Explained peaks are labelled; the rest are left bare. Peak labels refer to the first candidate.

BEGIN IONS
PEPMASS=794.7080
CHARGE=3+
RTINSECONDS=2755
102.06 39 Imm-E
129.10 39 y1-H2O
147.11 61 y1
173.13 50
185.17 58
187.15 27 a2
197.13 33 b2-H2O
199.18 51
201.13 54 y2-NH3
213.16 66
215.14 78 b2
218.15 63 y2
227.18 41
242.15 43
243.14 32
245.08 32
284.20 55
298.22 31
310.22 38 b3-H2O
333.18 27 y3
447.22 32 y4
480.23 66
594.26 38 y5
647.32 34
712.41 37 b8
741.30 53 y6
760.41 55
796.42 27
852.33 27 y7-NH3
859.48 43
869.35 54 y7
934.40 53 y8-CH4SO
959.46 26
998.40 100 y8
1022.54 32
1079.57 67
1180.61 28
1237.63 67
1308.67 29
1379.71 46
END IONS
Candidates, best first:
  ITIQAAGGLSDDEIEQM[Oxidation]M[Oxidation]NDAK: strong
Calculated mass: 2381.0727 Da
Share of listed intensity explained: 46%
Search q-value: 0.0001
Measured neutral mass: 2381.102 Da
Order taken from the database: I1-T2, I3-G8, L9-I14

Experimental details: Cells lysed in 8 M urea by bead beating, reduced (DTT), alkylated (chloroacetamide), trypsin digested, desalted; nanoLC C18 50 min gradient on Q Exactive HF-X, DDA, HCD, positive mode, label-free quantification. Sample details: material: bacterial cells; medium: meat simulation medium; time: exponential growth phase. Proteins were digested with trypsin. The peptide ions were fragmented by HCD; the mass spectrometer was Q Exactive HF-X.